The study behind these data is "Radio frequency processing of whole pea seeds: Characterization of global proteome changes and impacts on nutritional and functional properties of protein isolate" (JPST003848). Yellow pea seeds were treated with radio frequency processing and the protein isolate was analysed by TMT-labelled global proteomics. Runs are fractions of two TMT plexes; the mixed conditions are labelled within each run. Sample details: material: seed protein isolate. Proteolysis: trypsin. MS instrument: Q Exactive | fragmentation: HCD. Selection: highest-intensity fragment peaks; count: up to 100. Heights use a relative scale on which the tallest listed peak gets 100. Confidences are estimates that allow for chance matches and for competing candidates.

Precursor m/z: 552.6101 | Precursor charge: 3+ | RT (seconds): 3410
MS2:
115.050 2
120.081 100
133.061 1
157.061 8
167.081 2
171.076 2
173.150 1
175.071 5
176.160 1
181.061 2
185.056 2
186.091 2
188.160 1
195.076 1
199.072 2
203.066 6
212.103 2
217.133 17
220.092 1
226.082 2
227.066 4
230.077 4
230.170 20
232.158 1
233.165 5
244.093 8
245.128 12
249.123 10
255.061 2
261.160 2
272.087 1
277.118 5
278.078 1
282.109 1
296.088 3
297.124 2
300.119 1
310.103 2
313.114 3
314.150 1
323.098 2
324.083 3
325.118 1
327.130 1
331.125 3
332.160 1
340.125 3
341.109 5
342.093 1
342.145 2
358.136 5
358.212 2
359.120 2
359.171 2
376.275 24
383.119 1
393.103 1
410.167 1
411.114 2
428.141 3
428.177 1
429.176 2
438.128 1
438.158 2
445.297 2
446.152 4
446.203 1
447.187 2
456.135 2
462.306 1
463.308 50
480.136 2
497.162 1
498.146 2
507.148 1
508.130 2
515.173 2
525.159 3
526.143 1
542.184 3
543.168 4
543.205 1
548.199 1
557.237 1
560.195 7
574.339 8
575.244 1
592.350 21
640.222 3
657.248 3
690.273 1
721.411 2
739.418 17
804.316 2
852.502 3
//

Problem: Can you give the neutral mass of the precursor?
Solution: 1654.808 Da, calculated as (m/z − 1.00728) × 3.

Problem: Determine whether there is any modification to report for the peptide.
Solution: Yes: a TMT 6/10/11-plex tag on K12.

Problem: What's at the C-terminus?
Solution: K, lysine.

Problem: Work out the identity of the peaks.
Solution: 376.275 -> y(1) | 463.308 -> y(2) | 232.158 -> y(2)(2+) | 592.350 -> y(3) | 739.418 -> y(4) | 852.502 -> y(5) | 203.066 -> b(2) | 331.125 -> b(3) | 446.152 -> b(4) | 560.195 -> b(5) | 657.248 -> b(6) | 804.316 -> b(7) | 445.297 -> y(2)-H2O | 574.339 -> y(3)-H2O | 721.411 -> y(4)-H2O | 185.056 -> b(2)-H2O | 313.114 -> b(3)-H2O | 428.141 -> b(4)-H2O | 542.184 -> b(5)-H2O | 543.168 -> b(5)-NH3 | 640.222 -> b(6)-NH3 | 175.071 -> a(2) | 212.103 -> int. NP | 217.133 -> int. PF-CO | 230.077 -> int. DN | 233.165 -> int. FI-CO | 244.093 -> int. DQ | 245.128 -> int. PF | 249.123 -> int. FE-CO | 261.160 -> int. FI | 277.118 -> int. FE | 327.130 -> int. DNP | 358.136 -> int. QDN | 358.212 -> int. PFI | 359.120 -> int. DQD | 359.171 -> int. NPF | 120.081 -> imm F | 230.170 -> intact tag

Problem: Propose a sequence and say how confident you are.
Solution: SDQDNPFIFESK[TMT6plex]
Estimated confidence: secure, 99%